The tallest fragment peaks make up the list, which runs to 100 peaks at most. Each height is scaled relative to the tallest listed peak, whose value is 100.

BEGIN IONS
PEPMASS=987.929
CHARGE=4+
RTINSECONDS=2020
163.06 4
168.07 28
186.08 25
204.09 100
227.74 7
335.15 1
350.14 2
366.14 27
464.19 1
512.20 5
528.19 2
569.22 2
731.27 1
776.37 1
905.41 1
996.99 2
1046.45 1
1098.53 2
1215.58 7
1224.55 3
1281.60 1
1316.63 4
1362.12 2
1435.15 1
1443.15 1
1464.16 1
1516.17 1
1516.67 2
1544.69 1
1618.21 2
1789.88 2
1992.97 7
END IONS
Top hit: FLNVTPNVEVNVEC[+57.0215]R, glycosylated (about 2159 Da of glycan, composition uncertain)
Certainty: 90%
Interpreted peaks:
335.15  y(2)
464.19  y(3)
776.37  y(6)
905.41  y(7)
1215.58  y(10)
1316.63  y(11)
168.07  HexNAc-2H2O
186.08  HexNAc-H2O
204.09  HexNAc
366.14  HexHexNAc
512.20  HexHexNAcFuc
528.19  Hex2HexNAc
996.99  Y1^2+
1098.53  Y2^2+
1789.88  Y0
1992.97  Y1

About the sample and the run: Protease used: trypsin. Fragmented by HCD.